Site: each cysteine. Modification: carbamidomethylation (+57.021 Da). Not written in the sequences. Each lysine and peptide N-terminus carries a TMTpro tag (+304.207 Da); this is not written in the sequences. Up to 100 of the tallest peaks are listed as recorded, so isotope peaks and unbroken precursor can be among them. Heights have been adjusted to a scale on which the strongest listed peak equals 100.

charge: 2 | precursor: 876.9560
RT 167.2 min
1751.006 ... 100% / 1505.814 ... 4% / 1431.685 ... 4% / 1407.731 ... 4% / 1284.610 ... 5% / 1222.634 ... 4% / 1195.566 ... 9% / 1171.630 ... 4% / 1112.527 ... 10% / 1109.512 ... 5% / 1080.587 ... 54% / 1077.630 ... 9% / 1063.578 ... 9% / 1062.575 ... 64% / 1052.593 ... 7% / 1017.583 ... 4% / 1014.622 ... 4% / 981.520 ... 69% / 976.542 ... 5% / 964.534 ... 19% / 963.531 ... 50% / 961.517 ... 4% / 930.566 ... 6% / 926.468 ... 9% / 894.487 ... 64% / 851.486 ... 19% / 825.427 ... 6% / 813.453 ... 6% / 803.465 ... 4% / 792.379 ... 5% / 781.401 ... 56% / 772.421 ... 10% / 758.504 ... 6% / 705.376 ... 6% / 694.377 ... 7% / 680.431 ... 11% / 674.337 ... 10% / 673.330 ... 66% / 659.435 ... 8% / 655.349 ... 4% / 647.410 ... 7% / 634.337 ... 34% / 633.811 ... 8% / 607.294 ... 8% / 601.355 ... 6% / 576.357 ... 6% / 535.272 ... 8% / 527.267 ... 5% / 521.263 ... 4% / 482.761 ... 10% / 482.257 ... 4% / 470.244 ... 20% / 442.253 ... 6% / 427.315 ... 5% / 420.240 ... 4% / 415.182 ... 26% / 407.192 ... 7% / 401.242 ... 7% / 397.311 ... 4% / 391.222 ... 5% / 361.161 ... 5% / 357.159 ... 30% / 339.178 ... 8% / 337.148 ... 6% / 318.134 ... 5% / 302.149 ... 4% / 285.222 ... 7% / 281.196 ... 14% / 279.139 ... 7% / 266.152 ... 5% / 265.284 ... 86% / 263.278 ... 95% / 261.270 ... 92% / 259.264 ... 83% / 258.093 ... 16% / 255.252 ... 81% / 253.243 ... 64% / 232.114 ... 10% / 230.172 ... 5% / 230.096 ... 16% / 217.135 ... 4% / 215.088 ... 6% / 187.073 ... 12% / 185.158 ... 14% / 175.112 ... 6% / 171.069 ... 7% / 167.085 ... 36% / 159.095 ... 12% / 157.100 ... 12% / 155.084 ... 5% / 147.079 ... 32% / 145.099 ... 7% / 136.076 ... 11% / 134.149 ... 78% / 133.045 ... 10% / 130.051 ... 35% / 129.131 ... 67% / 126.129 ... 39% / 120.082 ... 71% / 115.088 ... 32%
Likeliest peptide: DDVFLSVPCVLGQ [0.99]
PTMs: only the fixed ones
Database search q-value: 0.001
Measured neutral mass: 1751.897 Da
Order not shown by the fragments: P8-G12
Ion assignments: 147.079 [y1] | 673.330 [y6] | 420.240 [b1] | 535.272 [b2] | 634.337 [b3] | 781.401 [b4] | 894.487 [b5] | 981.520 [b6] | 1080.587 [b7] | 187.073 [y2-NH3] | 1062.575 [b7-H2O] | 1052.593 [a7] | 357.159 [internal VPC] | 470.244 [internal PCVL] | 527.267 [internal PCVLG] | 120.082 [immonium F] | 126.129 [tag reporter] | 129.131 [tag reporter] | 134.149 [tag reporter] | 674.337 [y6 isotope] | 1063.578 [b7-H2O isotope]

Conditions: Sample: Cricetulus griseus. The sample: run type: fraction series; strain: CHO-K1 GS; material: cells; extract: tryptic peptides, high pH reversed-phase fraction; fraction: fraction 3. The proteins underwent trypsin digestion. The instrument used was timsTOF Pro.